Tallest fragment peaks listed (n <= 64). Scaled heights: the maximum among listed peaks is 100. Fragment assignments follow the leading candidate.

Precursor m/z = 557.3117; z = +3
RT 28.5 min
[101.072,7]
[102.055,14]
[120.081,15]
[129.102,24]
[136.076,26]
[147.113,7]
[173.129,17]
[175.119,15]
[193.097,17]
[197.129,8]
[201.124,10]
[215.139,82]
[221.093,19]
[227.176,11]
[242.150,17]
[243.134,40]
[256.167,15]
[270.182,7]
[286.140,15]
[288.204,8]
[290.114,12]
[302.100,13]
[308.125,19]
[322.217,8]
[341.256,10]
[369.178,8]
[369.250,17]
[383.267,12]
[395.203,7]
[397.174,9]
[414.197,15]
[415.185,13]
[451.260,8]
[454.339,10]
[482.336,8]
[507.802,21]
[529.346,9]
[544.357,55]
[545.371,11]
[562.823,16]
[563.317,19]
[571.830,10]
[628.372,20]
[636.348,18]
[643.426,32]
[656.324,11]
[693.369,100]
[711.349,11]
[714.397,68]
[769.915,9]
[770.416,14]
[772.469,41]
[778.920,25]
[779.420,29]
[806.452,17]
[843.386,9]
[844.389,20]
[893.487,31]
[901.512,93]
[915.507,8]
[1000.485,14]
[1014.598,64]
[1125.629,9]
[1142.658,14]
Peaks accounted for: y1 +R = 175.119, y2 +L = 288.204, y5 +GAK = 544.357, y6 +V = 643.426, y6²⁺ = 322.217, y7 +E = 772.469, y8 +E = 901.512, y8²⁺ = 451.260, y9 +I = 1014.598, y9²⁺ = 507.802, y10 +Q = 1142.658, y10²⁺ = 571.830, y11²⁺ +L = 628.372, y13²⁺ +GD = 714.397, y14²⁺ +E = 778.920, b2 +LE = 243.134, b4 +GD = 415.185, b6 +LQ = 656.324, y10-NH3 = 1125.629, y10-H2O²⁺ = 562.823, y10-NH3²⁺ = 563.317, y14-H2O²⁺ = 769.915, b4-H2O = 397.174, a2 = 215.139, int(LQ) = 242.150, int(GDL) = 286.140, int(EGD) = 302.100, int(GDLQ) = 414.197, imm. Q = 101.072, imm. E = 102.055, y14-H2O²⁺ M+1 = 770.416, y14²⁺ M+1 = 779.420
Best candidate: LEGDLQIEEVGAKLR
Match confidence: 99%
Chemical formula: C72H124N20O25; Mass error: +5.2 ppm; Intensity explained: 61%; Bonds covered: 11 of 14; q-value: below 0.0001; Protein match: Ketol-acid reductoisomerase (NADP(+)) (ilvC, Q6LZH4); Location: 307-321; Protein's organism: Methanococcus maripaludis; Order taken from the database: G3-D4, G11-K13

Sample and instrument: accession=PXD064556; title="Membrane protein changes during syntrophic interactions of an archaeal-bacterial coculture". Organisms in this study: Nitratidesulfovibrio vulgaris str. Hildenborough and Methanococcus maripaludis S2. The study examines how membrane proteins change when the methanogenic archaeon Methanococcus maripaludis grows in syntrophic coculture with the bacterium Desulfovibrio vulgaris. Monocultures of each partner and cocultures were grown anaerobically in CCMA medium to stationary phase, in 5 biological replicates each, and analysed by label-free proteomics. The sample: treatment: monoculture; material: whole cells; medium: CCMA medium, anaerobic, 37 °C; time: stationary phase. The sample was digested using trypsin. These are HCD spectra acquired on Orbitrap Exploris 480.